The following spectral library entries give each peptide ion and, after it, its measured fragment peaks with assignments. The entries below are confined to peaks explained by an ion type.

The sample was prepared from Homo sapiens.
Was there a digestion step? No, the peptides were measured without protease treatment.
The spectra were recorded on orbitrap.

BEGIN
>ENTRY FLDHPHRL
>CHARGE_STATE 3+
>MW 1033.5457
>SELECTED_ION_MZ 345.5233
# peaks
86.097 = 17 <L/I immonium>
110.072 = 31 <H immonium>
112.087 = 1 <R-NH3 immonium>
120.081 = 100 <F immonium>
201.123 = 2 <internal LD-CO>
225.099 = 7 <internal DH-CO>
229.120 = 1 <internal LD>
233.166 = 7 <a2>
235.120 = 4 <internal HP>
253.094 = 16 <internal DH>
261.662 = 8 <y4 2+>
270.191 = 1 <y2-H2O>
288.204 = 3 <y2>
294.169 = 1 <internal HR>
366.178 = 6 <internal LDH>
387.704 = 7 <y6 2+>
391.220 = 1 <internal PHR>
408.238 = 1 <y3-NH3>
425.263 = 8 <y3>
435.241 = 4 <y7-H2O 2+>
444.247 = 6 <y7 2+>
505.288 = 3 <y4-NH3>
522.315 = 62 <y4>
659.379 = 17 <y5>
756.389 = 8 <y6-H2O>
END
Certainty: 99%

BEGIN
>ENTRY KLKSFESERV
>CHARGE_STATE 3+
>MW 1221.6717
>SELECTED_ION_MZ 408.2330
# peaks
86.096 = 95 <L/I immonium>
102.056 = 21 <E immonium>
120.081 = 55 <F immonium>
225.161 = 9 <b2-NH3>
242.187 = 22 <b2>
274.189 = 13 <y2>
402.557 = 23 <precursor-NH3 3+>
403.232 = 21 <y3>
490.262 = 100 <y4>
547.799 = 10 <y9 2+>
601.293 = 9 <y5-H2O>
619.309 = 32 <y5>
766.374 = 16 <y6>
835.394 = 16 <y7-H2O>
853.405 = 68 <y7>
END
Certainty: 99%

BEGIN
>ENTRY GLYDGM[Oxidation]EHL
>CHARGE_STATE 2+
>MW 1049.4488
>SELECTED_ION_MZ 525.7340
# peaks
84.046 = 7 <E-H2O immonium>
86.097 = 42 <L/I immonium>
104.053 = 2 <M immonium>
110.072 = 13 <H immonium>
132.102 = 2 <y1>
136.076 = 100 <Y immonium>
143.119 = 72 <a2>
171.113 = 11 <b2>
251.103 = 6 <internal YD-CO>
251.150 = 2 <y2-H2O>
269.161 = 18 <y2>
279.099 = 9 <internal YD>
336.120 = 2 <internal YDG>
380.195 = 3 <y3-H2O>
398.204 = 5 <y3>
440.681 = 3 <y7 2+>
471.170 = 2 <internal GM[Oxidation]EH>
538.266 = 11 <y5-CH4SO>
545.241 = 3 <y4>
602.262 = 20 <y5>
653.289 = 14 <y6-CH4SO>
699.276 = 4 <y6-H2O>
717.291 = 25 <y6>
816.357 = 13 <y7-CH4SO>
880.354 = 10 <y7>
END
Certainty: 99%

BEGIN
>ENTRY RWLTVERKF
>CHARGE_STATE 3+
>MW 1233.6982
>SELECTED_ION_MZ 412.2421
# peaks
86.095 = 30 <L/I immonium>
102.056 = 6 <E immonium>
112.087 = 6 <R-NH3 immonium>
120.082 = 73 <F immonium>
166.087 = 13 <y1>
279.164 = 6 <b4 2+>
286.152 = 4 <internal ER>
294.181 = 5 <y2>
315.195 = 13 <a2>
326.163 = 4 <b2-NH3>
343.189 = 37 <b2>
385.221 = 5 <internal VER>
390.225 = 4 <y6 2+>
414.249 = 15 <internal ERK>
428.278 = 100 <a3>
450.284 = 31 <y3>
456.273 = 82 <b3>
529.326 = 11 <a4>
539.310 = 40 <b4-H2O>
557.322 = 44 <b4>
561.314 = 13 <y4-H2O>
562.301 = 10 <y4-NH3>
579.326 = 94 <y4>
628.396 = 5 <a5>
656.390 = 4 <b5>
661.374 = 7 <y5-NH3>
678.396 = 84 <y5>
761.435 = 5 <y6-H2O>
779.443 = 36 <y6>
785.430 = 4 <b6>
941.533 = 12 <b7>
1069.632 = 33 <b8>
END
Certainty: 99%